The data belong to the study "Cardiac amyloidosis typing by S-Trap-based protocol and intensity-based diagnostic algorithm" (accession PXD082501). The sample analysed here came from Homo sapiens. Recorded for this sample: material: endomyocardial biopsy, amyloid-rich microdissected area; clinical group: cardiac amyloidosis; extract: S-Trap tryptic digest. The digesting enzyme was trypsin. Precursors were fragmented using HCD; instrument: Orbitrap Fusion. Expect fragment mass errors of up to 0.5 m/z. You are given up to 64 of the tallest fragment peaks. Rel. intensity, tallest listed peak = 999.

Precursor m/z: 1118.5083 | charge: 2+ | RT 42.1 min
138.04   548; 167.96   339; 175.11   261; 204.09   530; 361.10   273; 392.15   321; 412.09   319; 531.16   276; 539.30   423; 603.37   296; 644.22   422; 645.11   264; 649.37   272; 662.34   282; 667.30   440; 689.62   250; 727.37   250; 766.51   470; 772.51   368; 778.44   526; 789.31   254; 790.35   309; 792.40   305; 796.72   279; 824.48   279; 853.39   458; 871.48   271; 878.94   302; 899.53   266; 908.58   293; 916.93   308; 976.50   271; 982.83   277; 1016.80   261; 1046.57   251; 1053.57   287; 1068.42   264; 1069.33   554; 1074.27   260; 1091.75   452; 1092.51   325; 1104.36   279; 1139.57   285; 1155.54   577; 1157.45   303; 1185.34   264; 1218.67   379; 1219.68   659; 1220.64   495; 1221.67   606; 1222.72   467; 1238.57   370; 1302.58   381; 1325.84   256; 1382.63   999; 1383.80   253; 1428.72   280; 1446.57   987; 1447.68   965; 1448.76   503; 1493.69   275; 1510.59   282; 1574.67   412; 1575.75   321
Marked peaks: 392.15 (y4), 539.30 (y5 +M[+15.9949]), 667.30 (y6 +Q), 766.51 (y7 +V), 853.39 (y8 +S), 1068.42 (y10 +SQ), 1155.54 (y11 +S), 1302.58 (y12 +F), 1446.57 (y14 +GS), 1574.67 (y15 +Q), 361.10 (b4), 662.34 (b7 +TSL), 790.35 (b8 +Q), 649.37 (y6-H2O), 1428.72 (y14-H2O), 531.16 (b6-H2O), 644.22 (b7-H2O), 1447.68 (y14 M+1), 1575.75 (y15 M+1)
Possible identities:
  TSGDTSLQGSFSSQSVQM[+15.9949]SASK (confidence 0.99)
Error: +2.6 ppm | Matched intensity: 34% | Cleavages seen: 11 of 21 | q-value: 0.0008 | From protein: Titin (TTN, Q8WZ42) | Species: Homo sapiens | Precursor neutral mass: 2235.002 Da